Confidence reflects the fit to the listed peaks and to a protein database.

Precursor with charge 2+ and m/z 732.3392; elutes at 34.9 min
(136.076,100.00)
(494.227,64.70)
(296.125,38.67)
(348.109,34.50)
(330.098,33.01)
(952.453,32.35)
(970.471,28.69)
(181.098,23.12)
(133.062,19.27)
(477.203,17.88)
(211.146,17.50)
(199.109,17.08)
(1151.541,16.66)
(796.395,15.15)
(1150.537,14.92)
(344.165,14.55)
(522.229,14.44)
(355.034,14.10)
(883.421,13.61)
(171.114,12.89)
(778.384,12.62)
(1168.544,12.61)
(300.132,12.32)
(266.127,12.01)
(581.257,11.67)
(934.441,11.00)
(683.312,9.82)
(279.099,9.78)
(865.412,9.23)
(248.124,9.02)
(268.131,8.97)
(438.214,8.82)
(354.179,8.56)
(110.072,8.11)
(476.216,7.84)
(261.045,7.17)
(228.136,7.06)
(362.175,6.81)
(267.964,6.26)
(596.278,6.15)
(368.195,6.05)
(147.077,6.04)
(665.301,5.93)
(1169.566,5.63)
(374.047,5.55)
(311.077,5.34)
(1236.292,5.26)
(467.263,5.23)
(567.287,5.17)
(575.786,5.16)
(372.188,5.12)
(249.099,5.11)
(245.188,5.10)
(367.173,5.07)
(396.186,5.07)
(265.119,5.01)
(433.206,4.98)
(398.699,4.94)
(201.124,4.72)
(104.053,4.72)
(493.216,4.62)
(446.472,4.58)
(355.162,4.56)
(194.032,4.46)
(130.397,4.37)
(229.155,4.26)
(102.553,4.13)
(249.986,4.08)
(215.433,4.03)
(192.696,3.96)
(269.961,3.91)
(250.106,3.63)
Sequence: HQTAGTSLSSPTYN
Certainty: almost certain
PTMs: none
Monoisotopic mass: 1462.6688 Da
Explained intensity: 64%
Backbone bonds with an ion: 10 of 13
Source protein: NTF2 domain-containing protein (AXG93_1593s1500, A0A176WNK1)
Location: 258-271
Organism: Marchantia polymorpha
Precursor neutral mass: 1462.664 Da
Cleavage: one end was not made by the enzyme
Interpreted peaks:
m/z 133.062: y(1)
m/z 296.125: y(2)
m/z 494.227: y(4)
m/z 581.257: y(5)
m/z 266.127: b(2)
m/z 367.173: b(3)
m/z 438.214: b(4)
m/z 596.278: b(6)
m/z 683.312: b(7)
m/z 796.395: b(8)
m/z 398.699: b(8)^2+
m/z 883.421: b(9)
m/z 970.471: b(10)
m/z 1168.544: b(12)
m/z 279.099: y(2)-NH3
m/z 476.216: y(4)-H2O
m/z 477.203: y(4)-NH3
m/z 249.099: b(2)-NH3
m/z 665.301: b(7)-H2O
m/z 778.384: b(8)-H2O
m/z 865.412: b(9)-H2O
m/z 433.206: b(9)-H2O^2+
m/z 952.453: b(10)-H2O
m/z 1150.537: b(12)-H2O
m/z 1151.541: b(12)-NH3
m/z 575.786: b(12)-H2O^2+
m/z 171.114: internal PT-CO
m/z 181.098: internal PT-H2O
m/z 199.109: internal PT
m/z 201.124: internal SL
m/z 265.119: internal TY
m/z 110.072: H immonium
m/z 136.076: Y immonium

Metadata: Species of origin: Marchantia polymorpha. Cleavage enzyme: trypsin. The instrument in this experiment was Q Exactive; ions were fragmented by HCD.